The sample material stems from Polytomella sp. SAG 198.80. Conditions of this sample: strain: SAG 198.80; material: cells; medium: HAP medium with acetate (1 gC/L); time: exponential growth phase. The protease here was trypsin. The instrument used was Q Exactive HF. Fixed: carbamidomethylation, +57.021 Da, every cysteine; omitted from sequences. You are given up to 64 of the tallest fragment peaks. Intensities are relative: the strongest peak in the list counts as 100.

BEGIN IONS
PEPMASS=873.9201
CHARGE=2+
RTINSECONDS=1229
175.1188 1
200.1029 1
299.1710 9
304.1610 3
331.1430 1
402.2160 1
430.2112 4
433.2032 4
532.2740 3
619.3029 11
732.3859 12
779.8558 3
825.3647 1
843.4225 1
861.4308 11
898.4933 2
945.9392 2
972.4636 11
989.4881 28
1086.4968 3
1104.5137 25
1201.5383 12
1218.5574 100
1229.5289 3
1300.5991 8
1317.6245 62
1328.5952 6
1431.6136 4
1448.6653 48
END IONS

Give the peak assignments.
175.1188 (y1), 304.1610 (y2), 433.2032 (y3), 532.2740 (y4), 619.3029 (y5), 732.3859 (y6), 861.4308 (y7), 989.4881 (y8), 1104.5137 (y9), 1218.5574 (y10), 1317.6245 (y11), 1448.6653 (y12), 299.1710 (b3), 430.2112 (b4), 843.4225 (y7-H2O), 972.4636 (y8-NH3), 1086.4968 (y9-H2O), 1201.5383 (y10-NH3), 1300.5991 (y11-NH3), 779.8558 (y13-H2O(2+)), 402.2160 (a4), 200.1029 (internal AQ), 331.1430 (internal AQM)

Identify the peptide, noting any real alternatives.
VAQMVNDQELSVEER
Reliability: 99%

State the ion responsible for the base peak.
m/z 1218.5574 is due to y10, that is, the last 10 residues (NDQELSVEER), charge 1+.

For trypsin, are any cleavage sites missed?
Zero.

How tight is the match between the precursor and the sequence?
The computed m/z is 873.9200; the error is therefore +0.1 ppm.

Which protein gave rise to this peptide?
14-3-3 domain-containing protein (PPAR00522_LOCUS3004, A0A7S0YEX3, Polytomella parva), residues 33 to 47.